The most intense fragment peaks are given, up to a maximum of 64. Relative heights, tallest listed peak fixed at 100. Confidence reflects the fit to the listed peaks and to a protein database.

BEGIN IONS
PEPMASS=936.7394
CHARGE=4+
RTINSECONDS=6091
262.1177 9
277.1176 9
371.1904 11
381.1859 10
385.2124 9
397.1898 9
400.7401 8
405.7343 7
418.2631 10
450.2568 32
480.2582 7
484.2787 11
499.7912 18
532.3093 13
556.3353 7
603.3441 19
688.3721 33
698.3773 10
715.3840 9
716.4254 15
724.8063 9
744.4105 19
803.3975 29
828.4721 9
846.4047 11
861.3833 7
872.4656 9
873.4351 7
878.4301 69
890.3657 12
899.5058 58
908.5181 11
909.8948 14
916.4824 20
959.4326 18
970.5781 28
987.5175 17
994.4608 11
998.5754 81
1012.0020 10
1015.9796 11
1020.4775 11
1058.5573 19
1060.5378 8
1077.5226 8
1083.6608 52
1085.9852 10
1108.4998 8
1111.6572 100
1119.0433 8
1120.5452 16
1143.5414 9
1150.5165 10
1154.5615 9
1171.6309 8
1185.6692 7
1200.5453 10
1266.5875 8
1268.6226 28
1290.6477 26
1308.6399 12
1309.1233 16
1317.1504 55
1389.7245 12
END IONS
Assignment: VFRPQSIAVLPPMASQYDSAREDIQEVIANSLAK (0.90)
Modified residues: none
Chemical formula: C165H267N45O52S
Monoisotopic mass: 3742.9352 Da
Precursor error: -1.8 ppm
Share of listed intensity explained: 58%
Organism: Nitrospira moscoviensis
Residues whose order the peaks leave open: V1-S6, P12-M13, S15-D18, S19-D23, I24-V27, S31-K34
Identified fragments: y_4 (418.26); y_5 +N (532.31); y_6 +A (603.34); y_7 +I (716.43); y_11 (1185.67); y_16++ (872.47); y_20++ (1119.04); y_21++ +A (1154.56); y_23++ +PM (1268.62); y_24++ +P (1317.15); y_24+++ (878.43); b_6 (715.38); b_7 +I (828.47); b_8 +A (899.51); b_8++ (450.26); b_9 +V (998.58); b_9++ (499.79); b_10 +L (1111.66); b_10++ (556.34); y_24-NH3++ (1308.64); b_7-H2O++ (405.73); a_9 (970.58); a_10 (1083.66); internal IQE (371.19); internal PPMA (397.19)

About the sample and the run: Source organism: Nitrospira moscoviensis. The sample: run type: fraction series; strain: M-1; genome: NZ_CP011801.1; material: cells; medium: NOB mineral salts medium with nitrite; setting: membrane bioreactor, steady state; extract: soluble protein fraction, high pH reversed-phase fractionated; fraction: high pH fraction 7. Proteolysis was carried out with trypsin. Acquired on Q Exactive.